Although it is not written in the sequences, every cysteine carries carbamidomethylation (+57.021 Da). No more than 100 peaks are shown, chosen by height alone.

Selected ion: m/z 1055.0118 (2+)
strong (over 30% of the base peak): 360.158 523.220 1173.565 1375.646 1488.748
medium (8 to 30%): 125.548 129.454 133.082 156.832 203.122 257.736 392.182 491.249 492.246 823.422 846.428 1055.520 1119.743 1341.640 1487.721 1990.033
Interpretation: MVEYVLGGSPTEAGGVATGGEK (fairly high, 90%)
Mods: none | Elemental formula: C90H145N23O33S | Mass error: -0.3 ppm | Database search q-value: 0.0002 | Organism: Trichoplusia ni
Assignments:
a2 203.122
b3 360.158
internal VEY 392.182
y5 491.249
b4 523.220
y10 846.428
y13 1173.565
y17 1487.721

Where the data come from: The study covers Spodoptera frugiperda and Trichoplusia ni. The sample: strain: High Five; material: cells; extract: tryptic peptides, high pH reversed-phase prefractionated; method: MaxQuant Andromeda peak list, HCD FTMS. Proteins were digested with trypsin. The software merged each recognised isotope cluster into one peak at charge 1.